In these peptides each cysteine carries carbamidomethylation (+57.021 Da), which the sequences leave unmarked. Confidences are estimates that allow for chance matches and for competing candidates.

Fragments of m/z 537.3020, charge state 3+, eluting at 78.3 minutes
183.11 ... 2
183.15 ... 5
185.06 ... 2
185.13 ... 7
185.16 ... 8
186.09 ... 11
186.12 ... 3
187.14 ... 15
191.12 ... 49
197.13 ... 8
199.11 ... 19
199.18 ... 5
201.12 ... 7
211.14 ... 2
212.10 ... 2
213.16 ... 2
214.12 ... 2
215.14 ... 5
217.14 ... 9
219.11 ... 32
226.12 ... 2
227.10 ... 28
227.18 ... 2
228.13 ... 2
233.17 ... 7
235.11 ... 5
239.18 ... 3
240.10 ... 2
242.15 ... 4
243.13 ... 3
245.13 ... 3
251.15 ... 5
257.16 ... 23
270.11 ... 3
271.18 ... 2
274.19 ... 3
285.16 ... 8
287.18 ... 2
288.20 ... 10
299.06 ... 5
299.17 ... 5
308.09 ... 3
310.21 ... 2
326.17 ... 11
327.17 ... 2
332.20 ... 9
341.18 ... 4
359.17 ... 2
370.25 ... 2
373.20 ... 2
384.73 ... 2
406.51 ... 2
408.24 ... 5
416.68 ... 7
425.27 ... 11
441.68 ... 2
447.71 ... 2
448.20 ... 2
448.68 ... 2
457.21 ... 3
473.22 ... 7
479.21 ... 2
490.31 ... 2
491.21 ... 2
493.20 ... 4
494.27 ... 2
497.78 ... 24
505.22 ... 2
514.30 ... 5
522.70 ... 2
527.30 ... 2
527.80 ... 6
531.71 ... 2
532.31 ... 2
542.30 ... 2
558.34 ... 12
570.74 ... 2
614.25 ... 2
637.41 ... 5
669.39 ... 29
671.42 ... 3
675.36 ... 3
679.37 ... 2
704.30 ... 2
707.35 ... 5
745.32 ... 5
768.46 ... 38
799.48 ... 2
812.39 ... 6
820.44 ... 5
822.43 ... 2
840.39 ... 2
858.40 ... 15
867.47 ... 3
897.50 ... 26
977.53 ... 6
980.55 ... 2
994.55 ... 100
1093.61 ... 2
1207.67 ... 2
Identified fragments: 994.55 = y8, 191.12 = a2, 768.46 = y6, 219.11 = b2, 669.39 = y5, 227.10 = int(PE), 897.50 = y7, 497.78 = y8++, 199.11 = int(PE-CO), 425.27 = y3, 326.17 = int(VPE), 186.09 = int(AGG), 288.20 = y2, 332.20 = b3, 285.16 = int(AGGV), 197.13 = int(VP), 185.13 = int(LA), 977.53 = y8-NH3, 251.15 = int(LH), 707.35 = int(PEVMLH), 408.24 = y3-NH3, 299.17 = int(LAGG), 242.15 = int(LAG), 457.21 = int(PEVM), 214.12 = int(GGV), 271.18 = y2-NH3, 384.73 = y6++, 1207.67 = y11
Peptide call: AFLAGGVPEVMLHLR - 0.99
Modifications: none; Elemental formula: C74H120N20O18S; Precursor error: +2.0 ppm; Explained intensity: 62%; Order taken from the database: A1-F2, G5-V7, M11-L12, L14-R15

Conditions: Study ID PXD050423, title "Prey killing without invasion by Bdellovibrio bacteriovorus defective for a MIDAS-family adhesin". The sample: organism: Escherichia coli prey with Bdellovibrio bacteriovorus predator; strain: B. bacteriovorus HD100 Δbd0875 on E. coli S17-1; material: empty bdelloplasts enriched by Percoll gradient; genotype: predator deletion of bd0875 (MIDAS adhesin). Proteolytic enzyme: trypsin. Spectra from Q Exactive, fragmentation method HCD.